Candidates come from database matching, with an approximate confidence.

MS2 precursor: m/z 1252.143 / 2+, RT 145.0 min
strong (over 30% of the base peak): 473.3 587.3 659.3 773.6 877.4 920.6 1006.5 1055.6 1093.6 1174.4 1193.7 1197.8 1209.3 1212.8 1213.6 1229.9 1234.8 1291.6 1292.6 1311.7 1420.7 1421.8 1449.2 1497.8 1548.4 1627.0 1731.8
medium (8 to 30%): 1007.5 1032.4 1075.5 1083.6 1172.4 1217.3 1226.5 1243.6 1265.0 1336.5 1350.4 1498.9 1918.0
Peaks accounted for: y(2) = 473.3; y(3) = 587.3; b(4) = 659.3; y(5) = 773.6; b(6) = 877.4; y(6) = 920.6; b(7) = 1006.5; b(7) isotope = 1007.5; b(8)-H2O = 1075.5; y(7) = 1083.6; b(8) = 1093.6; y(8) = 1212.8; b(10) = 1291.6; y(9) = 1311.7; b(11) = 1420.7; b(11) isotope = 1421.8; y(11) = 1497.8; y(11) isotope = 1498.9; y(12) = 1627.0
Peptide matches:
1) [TMT6plex]-TAQEAFESVVEYFGENPK[TMT6plex] - 0.99
PTMs: a TMT 6/10/11-plex tag on the N-terminus and a TMT 6/10/11-plex tag on K18; Molecular formula: C108[13C]8H173N23[15N]2O36; Calculated mass: 2502.2684 Da; Explained intensity: 55%; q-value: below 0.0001; Source protein: Formin-like protein 1 (FMNL1, O95466); Position in protein: 962-979; Organism: Homo sapiens; Neutral mass: 2502.271 Da; Order taken from the database: T1-E4, A5-F6, G14-E15, P17-K18

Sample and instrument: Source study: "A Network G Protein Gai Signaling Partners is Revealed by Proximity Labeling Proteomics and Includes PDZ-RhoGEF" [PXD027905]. The biological material was derived from Homo sapiens. The peptides result from digestion with trypsin. The spectra come from Orbitrap Fusion, and fragmentation was by CID. The fragment scans are low resolution (about ±0.5 m/z).